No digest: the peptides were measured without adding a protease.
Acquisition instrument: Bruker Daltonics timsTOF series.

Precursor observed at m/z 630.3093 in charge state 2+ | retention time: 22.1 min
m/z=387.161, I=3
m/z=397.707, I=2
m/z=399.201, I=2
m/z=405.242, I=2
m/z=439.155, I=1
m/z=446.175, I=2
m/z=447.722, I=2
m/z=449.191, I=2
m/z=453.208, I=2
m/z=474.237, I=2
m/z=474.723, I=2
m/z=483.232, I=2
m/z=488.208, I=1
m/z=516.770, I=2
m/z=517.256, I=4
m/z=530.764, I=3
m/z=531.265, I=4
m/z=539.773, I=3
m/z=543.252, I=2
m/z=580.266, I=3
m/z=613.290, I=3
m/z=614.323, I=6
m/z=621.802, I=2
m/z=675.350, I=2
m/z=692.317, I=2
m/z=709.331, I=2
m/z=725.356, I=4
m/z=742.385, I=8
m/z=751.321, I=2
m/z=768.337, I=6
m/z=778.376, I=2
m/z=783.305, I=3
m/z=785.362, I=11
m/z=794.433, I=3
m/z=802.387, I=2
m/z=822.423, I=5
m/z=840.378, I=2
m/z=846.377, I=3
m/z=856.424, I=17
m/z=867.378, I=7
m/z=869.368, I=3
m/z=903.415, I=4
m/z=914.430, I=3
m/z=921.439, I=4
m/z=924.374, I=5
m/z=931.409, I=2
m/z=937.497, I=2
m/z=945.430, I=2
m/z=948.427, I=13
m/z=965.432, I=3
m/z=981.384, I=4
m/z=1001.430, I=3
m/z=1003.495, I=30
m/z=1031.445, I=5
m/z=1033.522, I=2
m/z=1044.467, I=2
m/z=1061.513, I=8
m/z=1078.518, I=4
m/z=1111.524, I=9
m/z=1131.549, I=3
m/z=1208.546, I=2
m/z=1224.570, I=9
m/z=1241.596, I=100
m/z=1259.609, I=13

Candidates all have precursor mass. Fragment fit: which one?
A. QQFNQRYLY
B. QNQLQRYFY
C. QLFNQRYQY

Option A. b and y ions matched in the spectrum: 10 for A, 3 for B and 3 for C.

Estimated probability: 99%
Labelled peaks: 1003.495 (y7); 856.424 (y6); 948.427 (b7-NH3); 1259.609 (prec); 785.362 (b6-NH3); 742.385 (y5); 1061.513 (b8-NH3); 614.323 (y4); 531.265 (b8-NH3++); 725.356 (y5-NH3); 1078.518 (b8); 387.161 (b3-NH3); 1131.549 (y8); 965.432 (b7); 530.764 (b8-H2O++); 539.773 (b8++); 483.232 (b7++); 474.723 (b7-NH3++); 621.802 (prec-NH3++); 399.201 (int. NQR); 802.387 (b6)